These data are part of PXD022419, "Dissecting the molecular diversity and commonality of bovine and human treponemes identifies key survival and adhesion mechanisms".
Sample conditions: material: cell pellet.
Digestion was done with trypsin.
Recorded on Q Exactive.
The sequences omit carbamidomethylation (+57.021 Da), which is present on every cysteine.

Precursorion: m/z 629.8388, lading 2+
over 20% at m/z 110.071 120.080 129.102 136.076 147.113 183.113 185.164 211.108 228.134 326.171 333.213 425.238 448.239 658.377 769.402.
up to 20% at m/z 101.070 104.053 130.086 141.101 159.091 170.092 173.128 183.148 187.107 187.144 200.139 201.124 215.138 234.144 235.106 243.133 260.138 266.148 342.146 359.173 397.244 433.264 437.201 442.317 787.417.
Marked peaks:
y1 +K	147.113
y2 +S	234.144
y3 +V	333.213
y4 +D	448.239
y6 +PI	658.377
y7 +E	787.417
b2 +LN	228.134
b3 +M	359.173
y1-H2O	129.102
y1-NH3	130.086
y7-H2O	769.402
b2-NH3	211.108
b3-NH3	342.146
a2	200.139
internal VS	187.107
internal LE-CO	215.138
internal LE	243.133
internal PID	326.171
internal PIDV	425.238
M immonium	104.053
Proposed sequence: LNMLEPIDVSK [high, 99%]
Intensity explained: 62% | Protein: Spermidine/putrescine ABC transporter substrate-binding protein (HMPREF9195_00985, A0AA87TF70) | Protein positions: 99-109 | Residues the ladder does not order: L1-N2, P6-I7